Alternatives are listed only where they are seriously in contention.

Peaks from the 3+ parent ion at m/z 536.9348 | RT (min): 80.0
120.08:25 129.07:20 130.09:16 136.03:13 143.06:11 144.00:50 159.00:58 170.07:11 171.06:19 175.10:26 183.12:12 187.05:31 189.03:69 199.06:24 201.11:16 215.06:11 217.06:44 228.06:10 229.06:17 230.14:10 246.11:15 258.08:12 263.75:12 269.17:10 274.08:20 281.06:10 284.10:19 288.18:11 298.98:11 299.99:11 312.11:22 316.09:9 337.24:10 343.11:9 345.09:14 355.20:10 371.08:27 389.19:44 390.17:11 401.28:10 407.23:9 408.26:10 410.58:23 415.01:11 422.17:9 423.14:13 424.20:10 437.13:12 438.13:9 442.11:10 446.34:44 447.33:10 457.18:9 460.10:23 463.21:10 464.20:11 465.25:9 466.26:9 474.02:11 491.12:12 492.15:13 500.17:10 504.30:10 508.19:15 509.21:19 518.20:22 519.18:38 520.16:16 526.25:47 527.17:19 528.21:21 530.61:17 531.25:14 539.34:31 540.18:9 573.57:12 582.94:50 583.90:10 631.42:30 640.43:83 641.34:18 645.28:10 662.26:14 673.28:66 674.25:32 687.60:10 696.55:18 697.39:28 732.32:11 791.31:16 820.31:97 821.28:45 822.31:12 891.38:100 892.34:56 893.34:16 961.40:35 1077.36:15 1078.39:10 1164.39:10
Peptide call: DTIDSWAFFHTLR 99%
PTMs: none | Elemental formula: C75H105N19O21 | Error: +5.8 ppm | Bond coverage: 11 of 12 | Source protein: Uncharacterized protein (A0A913Y2K7) | Position in protein: 129-141 | Order not fixed by the main ion series: D1-T2
Peak assignments: 120.08 imm. F | 159.00 imm. W | 175.10 y1 | 189.03 a2 | 199.06 b2-H2O | 217.06 b2 | 288.18 y2 | 312.11 b3-H2O | 337.24 y5^2 | 389.19 y3 | 390.17 y3 M+1 | 410.58 y6^2 | 446.34 y7^2 | 509.21 y4-NH3 | 526.25 y4 | 527.17 y4 M+1 | 539.34 y8^2 | 582.94 y9^2 | 640.43 y10^2 | 673.28 y5 | 674.25 y5 M+1 | 820.31 y6 | 821.28 y6 M+1 | 891.38 y7 | 892.34 y7 M+1

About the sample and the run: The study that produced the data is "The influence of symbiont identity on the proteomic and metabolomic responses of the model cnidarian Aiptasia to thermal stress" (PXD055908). In terms of species, the sample is from Exaiptasia diaphana. Recorded for this sample: material: host tissue fraction (symbionts removed). Digestion of the proteins employed trypsin. Tandem mass spectra were obtained on Orbitrap Fusion Lumos by means of HCD fragmentation. Fragment m/z values are accurate only to about 0.5.